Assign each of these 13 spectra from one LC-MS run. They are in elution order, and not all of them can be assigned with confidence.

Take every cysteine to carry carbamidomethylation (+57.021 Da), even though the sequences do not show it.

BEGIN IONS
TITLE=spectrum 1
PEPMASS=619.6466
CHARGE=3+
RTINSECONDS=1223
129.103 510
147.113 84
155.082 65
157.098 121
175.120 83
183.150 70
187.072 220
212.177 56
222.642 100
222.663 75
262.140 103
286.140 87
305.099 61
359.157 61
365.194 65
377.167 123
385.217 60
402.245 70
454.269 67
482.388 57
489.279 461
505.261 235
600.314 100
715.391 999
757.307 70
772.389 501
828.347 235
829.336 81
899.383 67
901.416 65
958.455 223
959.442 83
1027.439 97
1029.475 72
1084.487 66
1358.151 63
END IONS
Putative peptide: GVHAM[Oxidation]GGMAAQIPIKDDK with an M+2 precursor (0.65); GVHAMGGM[Oxidation]AAQIPIKDDK with an M+2 precursor (0.30)
Source protein: Malate synthase (SMACR_05223, A0A8S8ZTF3) | Observed mass: 1855.918 Da (M+2 peak)
Fragment matches (first sequence):
715.391	y6
129.103	a2
772.389	y15-H2O++
505.261	y4
828.347	b9
377.167	y3
157.098	b2
262.140	y2
1027.439	b11
147.113	y1
757.307	b8
899.383	b10
454.269	PIKD internal
365.194	b4
359.157	y3-H2O

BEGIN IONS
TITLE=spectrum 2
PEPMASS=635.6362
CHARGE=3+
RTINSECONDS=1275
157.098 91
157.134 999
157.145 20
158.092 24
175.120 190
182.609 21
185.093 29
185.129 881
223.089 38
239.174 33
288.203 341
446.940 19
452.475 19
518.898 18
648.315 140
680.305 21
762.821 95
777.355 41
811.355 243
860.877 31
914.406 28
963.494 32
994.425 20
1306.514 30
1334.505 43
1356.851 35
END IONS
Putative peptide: unidentified
Observed mass: 1903.887 Da

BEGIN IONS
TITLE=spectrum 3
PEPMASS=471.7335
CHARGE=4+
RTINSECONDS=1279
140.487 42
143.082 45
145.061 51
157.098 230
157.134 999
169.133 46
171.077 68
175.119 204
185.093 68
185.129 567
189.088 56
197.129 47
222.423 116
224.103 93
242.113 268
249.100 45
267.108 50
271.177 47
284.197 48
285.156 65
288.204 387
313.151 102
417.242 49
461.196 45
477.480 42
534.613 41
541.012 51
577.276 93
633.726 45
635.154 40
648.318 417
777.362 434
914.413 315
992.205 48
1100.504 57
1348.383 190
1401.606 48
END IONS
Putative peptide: AIVPSGASTGQHEACELR with an M+1 precursor (0.98)
Modifications: only the fixed ones | Molecular formula: C77H127N25O28S | Source protein: Enolase (SMACR_00379, A0A8S8ZQ61) | Observed mass: 1882.905 Da (M+1 peak)
Fragment matches:
157.134	a2
185.129	b2
777.362	y6
648.318	y5
288.204	y2
914.413	y7
242.113	PSG internal
157.098	PS-CO internal
175.119	y1
313.151	PSGA internal
577.276	y4
224.103	PSG-H2O internal
185.093	PS internal
171.077	ST-H2O internal
189.088	ST internal
145.061	SG internal
267.108	HE internal
417.242	y3
284.197	b3
197.129	VP internal
271.177	y2-NH3
169.133	VP-CO internal
249.100	HE-H2O internal

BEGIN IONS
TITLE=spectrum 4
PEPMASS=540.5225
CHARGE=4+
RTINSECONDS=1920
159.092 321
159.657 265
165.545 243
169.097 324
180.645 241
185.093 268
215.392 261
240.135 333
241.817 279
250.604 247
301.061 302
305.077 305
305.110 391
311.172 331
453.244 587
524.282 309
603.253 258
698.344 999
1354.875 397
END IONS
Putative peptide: PAAAAAAALETTATSYPTTHDK (0.90)
Modifications: none | Molecular formula: C93H147N25O34 | Source protein: methylmalonate-semialdehyde dehydrogenase (CoA acylating) (SMACR_04851, A0A8S8ZY10) | Observed mass: 2158.061 Da
Fragment matches:
698.344	y6
453.244	b6
240.135	b3
311.172	b4
169.097	b2
524.282	b7

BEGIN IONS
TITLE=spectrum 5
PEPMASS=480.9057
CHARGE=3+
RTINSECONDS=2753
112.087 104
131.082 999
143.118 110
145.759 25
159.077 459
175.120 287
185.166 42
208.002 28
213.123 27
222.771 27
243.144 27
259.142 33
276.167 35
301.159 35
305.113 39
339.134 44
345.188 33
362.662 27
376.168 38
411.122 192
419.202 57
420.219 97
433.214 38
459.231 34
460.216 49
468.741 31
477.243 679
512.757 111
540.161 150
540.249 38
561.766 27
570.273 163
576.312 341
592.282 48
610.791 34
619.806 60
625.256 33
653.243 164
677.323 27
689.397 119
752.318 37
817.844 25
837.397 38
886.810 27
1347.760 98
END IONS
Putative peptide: SAVDEIVLVGGSTR + a calcium ion in place of two protons (+37.947 Da) (site open) (0.90)
Source protein: non-chaperonin molecular chaperone ATPase (SMACR_04972, A0A8S8ZGD3) | Observed mass: 1439.695 Da
Fragment matches:
131.082	a2
477.243	y5
159.077	b2
576.312	y6
175.120	y1
411.122	b4
653.243	b6
540.161	b5
689.397	y7
112.087	imm. R-NH3
420.219	y4
460.216	y5-NH3
592.282	y11++
752.318	b7
276.167	y2
459.231	y5-H2O
345.188	y3-H2O
259.142	y2-NH3
625.256	a6

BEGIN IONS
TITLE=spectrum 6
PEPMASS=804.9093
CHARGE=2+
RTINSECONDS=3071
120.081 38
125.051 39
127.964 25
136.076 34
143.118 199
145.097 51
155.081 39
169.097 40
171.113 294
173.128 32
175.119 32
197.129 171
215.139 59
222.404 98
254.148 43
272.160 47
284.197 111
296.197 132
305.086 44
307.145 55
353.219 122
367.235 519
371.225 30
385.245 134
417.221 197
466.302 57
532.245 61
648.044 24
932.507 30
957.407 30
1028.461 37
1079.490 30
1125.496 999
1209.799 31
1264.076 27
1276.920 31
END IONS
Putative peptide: AVITVPAYFN[Deamidated]DNQR (0.95)
Modifications: deamidation on N10 | Molecular formula: C72H109N19O23 | Source protein: non-chaperonin molecular chaperone ATPase (SMACR_04972, A0A8S8ZGD3) | Observed mass: 1607.804 Da
Fragment matches:
1125.496	y9
367.235	b4-H2O
171.113	b2
143.118	a2
417.221	y3
197.129	VP internal
385.245	b4
284.197	b3
532.245	y4
215.139	IT internal
466.302	b5-H2O
169.097	PA internal
120.081	imm. F
136.076	imm. Y
175.119	y1
957.407	y7

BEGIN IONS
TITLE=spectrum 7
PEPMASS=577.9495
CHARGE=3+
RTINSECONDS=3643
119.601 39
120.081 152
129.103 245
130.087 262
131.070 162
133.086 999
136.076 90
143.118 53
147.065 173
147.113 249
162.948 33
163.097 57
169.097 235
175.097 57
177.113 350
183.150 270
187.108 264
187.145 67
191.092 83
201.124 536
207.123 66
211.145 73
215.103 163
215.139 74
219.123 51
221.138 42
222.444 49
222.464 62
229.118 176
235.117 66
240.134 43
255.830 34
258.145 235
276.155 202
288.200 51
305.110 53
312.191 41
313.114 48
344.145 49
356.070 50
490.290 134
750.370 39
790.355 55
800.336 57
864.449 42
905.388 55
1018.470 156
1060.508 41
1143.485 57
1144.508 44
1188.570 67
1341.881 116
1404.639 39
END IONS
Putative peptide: VDIDTGIIDYDTLEK + a sodium ion in place of a proton (+21.982 Da) (site open) (0.90)
Source protein: Serine hydroxymethyltransferase (SMACR_03713, A0A8S9A4H1) | Observed mass: 1730.827 Da
Fragment matches:
187.108	a2
130.087	y1-NH3
147.113	y1
129.103	y1-H2O
258.145	y2-H2O
276.155	y2
215.103	b2
1018.470	y8
490.290	y4
136.076	imm. Y
1188.570	y10
905.388	y7
790.355	y6
344.145	DID internal
750.370	y13-H2O++
1404.639	y12

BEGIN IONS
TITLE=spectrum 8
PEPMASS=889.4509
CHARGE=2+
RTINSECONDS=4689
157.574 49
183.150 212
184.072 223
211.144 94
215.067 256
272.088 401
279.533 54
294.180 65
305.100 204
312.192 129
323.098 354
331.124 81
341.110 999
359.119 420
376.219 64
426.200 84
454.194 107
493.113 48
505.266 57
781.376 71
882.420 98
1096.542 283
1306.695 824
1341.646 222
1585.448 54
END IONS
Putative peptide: [Formyl]-EGGSIPITLTFEEATGK (0.90)
Modifications: formylation on the N-terminus | Molecular formula: C78H124N18O29 | Source protein: Peptidase M20 dimerisation domain-containing protein (SMACR_06937, A0A8S8ZS56) | Observed mass: 1776.887 Da
Fragment matches:
341.110	b4-H2O
1306.695	y12
359.119	b4
272.088	b3
1096.542	y10
215.067	b2
183.150	IP-CO internal
312.192	PIT internal
454.194	b5-H2O
882.420	y8
211.144	IP internal
331.124	a4
781.376	y7
294.180	PIT-H2O internal
376.219	y4
505.266	y5

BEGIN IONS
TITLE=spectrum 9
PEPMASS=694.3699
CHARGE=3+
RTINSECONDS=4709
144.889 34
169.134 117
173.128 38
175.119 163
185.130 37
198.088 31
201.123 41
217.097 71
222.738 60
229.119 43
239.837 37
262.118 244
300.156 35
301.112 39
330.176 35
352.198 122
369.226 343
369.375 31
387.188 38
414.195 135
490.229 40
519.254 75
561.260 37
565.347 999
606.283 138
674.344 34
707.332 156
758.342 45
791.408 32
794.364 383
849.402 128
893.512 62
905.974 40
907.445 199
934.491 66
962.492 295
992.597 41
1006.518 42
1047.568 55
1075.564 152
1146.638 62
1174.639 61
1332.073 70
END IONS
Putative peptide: not identified
Observed mass: 2080.088 Da

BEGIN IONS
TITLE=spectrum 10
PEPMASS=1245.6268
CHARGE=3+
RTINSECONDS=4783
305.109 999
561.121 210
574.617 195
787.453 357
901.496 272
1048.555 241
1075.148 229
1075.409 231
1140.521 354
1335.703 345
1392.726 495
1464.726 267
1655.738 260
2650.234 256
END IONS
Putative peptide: NDGNPATHSFVTSPDLVVAM[Oxidation]SIAGSLSFNPLTDTLK with an M+2 precursor (0.50)
Observed mass: 3733.859 Da (M+2 peak)
Fragment matches:
1392.726	y13
787.453	y7
1140.521	b11
1335.703	y12
901.496	y8
1048.555	y9

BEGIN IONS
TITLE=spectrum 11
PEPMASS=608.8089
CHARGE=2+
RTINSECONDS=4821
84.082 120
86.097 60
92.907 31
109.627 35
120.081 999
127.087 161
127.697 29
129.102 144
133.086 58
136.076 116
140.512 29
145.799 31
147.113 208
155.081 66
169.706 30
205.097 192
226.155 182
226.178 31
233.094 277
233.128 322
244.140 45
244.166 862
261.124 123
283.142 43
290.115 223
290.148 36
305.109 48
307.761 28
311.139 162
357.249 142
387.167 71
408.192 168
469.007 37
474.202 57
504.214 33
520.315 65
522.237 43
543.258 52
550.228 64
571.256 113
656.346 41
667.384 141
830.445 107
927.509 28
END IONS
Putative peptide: [Formyl]-GFGPYFYLPK (0.90)
Modifications: formylation on the N-terminus | Molecular formula: C63H81N11O14 | Source protein: Malate synthase (SMACR_05223, A0A8S8ZTF3) | Observed mass: 1215.603 Da
Fragment matches:
120.081	imm. F
244.166	y2
233.128	PY-CO internal
233.094	b2
290.115	b3
147.113	y1
205.097	a2
226.155	y2-H2O
408.192	PYF internal
311.139	YF internal
127.087	GP-CO internal
129.102	y1-H2O
357.249	y3
667.384	y5
261.124	PY internal
84.082	imm. K-NH3
136.076	imm. Y
571.256	PYFY internal
830.445	y6
387.167	b4
155.081	GP internal
520.315	y4
550.228	b5
86.097	imm. L/I
474.202	YFY internal
522.237	a5

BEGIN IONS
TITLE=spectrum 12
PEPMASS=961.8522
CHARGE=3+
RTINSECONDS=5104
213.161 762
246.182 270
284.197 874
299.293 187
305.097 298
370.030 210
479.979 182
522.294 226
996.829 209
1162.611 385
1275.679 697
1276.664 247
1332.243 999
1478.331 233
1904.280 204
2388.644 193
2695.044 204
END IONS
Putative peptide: IVAVYDLGGGTFDISVLEIQNGVFEVK with an M+1 precursor (0.60)
Observed mass: 2882.535 Da (M+1 peak)
Fragment matches:
284.197	b3
213.161	b2
1162.611	y10
246.182	y2
522.294	y4

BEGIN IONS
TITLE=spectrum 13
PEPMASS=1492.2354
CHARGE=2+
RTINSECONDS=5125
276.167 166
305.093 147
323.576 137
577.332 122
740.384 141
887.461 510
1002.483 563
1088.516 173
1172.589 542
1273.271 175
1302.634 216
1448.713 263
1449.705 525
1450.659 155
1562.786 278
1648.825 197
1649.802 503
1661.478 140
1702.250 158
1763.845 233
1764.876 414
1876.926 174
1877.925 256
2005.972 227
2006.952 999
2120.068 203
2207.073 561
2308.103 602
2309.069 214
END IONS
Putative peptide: TLSSSAQTSIEIDSLFEGIDFYTSITR with an M+2 precursor (0.65); TLSSSAQ[Deamidated]TSIEIDSLFEGIDFYTSITR with an M+1 precursor (0.25)
Source protein: Heat shock protein 70 (SMACR_08900, A0A8S8ZGZ7) | Observed mass: 2982.456 Da (M+2 peak)
Fragment matches (first sequence):
1002.483	y8
1172.589	y10
1449.705	y12 13C
887.461	y7
1448.713	y12
1877.925	y16 13C
1763.845	y15
2005.972	y17
1648.825	y14
1876.926	y16
1088.516	b11-NH3
276.167	y2
740.384	y6
577.332	y5

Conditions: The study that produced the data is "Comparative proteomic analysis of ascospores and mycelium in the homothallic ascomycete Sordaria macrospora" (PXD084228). Derived from Sordaria macrospora. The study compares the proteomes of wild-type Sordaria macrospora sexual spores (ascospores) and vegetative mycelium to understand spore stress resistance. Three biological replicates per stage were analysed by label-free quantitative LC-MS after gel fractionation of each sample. Sample details: genotype: wild type; medium: SWG medium. Protease: trypsin. Peptides were fragmented with HCD and the spectra were recorded on Q Exactive HF.